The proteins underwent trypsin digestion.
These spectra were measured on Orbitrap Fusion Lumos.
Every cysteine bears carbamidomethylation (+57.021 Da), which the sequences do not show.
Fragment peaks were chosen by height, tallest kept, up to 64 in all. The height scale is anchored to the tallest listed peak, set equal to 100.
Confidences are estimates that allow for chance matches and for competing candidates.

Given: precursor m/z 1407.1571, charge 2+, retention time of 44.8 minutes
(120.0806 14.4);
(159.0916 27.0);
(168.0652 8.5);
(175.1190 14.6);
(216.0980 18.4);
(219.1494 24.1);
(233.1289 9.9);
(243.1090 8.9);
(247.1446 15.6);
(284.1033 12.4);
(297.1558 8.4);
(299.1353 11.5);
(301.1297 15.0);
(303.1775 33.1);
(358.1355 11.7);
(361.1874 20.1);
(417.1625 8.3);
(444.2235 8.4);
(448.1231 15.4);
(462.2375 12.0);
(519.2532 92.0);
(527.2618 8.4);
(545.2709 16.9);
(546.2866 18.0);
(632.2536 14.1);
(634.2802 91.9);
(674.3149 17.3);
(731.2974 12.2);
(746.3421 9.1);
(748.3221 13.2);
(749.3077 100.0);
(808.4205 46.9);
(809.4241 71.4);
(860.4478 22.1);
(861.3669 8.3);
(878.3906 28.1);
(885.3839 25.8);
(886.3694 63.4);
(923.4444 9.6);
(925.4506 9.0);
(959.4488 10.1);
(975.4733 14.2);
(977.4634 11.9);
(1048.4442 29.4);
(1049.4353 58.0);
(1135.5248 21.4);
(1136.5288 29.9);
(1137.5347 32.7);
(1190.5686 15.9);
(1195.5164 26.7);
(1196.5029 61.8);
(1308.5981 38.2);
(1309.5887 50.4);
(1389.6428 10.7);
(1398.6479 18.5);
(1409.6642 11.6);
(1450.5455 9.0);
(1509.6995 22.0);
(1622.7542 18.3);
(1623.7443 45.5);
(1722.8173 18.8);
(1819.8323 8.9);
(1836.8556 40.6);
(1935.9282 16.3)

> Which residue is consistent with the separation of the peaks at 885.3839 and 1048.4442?
It works out to 163.0603, which fits tyrosine (Y) (residue mass 163.0633).

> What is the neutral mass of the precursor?
It is 2812.300 Da, since (m/z − 1.00728) × 2 gives that value.

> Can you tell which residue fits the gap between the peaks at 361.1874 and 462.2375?
It works out to 101.0501, which fits threonine (T) (residue mass 101.0477).

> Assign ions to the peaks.
120.0806  immonium F
175.1190  y1
216.0980  int NT
219.1494  a2
247.1446  b2
301.1297  int YH
303.1775  y2
361.1874  b3
417.1625  int TEAD
444.2235  b4-H2O
462.2375  b4
519.2532  y4
545.2709  b5-H2O
634.2802  y5
674.3149  b6-H2O
731.2974  y6-NH3
746.3421  b7-NH3
748.3221  y6
861.3669  b8-NH3
878.3906  b8
885.3839  y7
959.4488  b9-H2O
977.4634  b9
1048.4442  y8
1195.5164  y9
1308.5981  y10
1398.6479  parent-NH3++
1622.7542  y13
1819.8323  y15-NH3
1836.8556  y15
1935.9282  y16

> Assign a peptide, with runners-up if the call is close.
FVNTTEADVDVNTVLFYHNDSEQR
Confidence in the match: 0.99
Could also be: none in contention

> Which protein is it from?
T9SS C-terminal target domain-containing protein (CUB97_06190, A0A2M8M9F7), residues 827 to 850.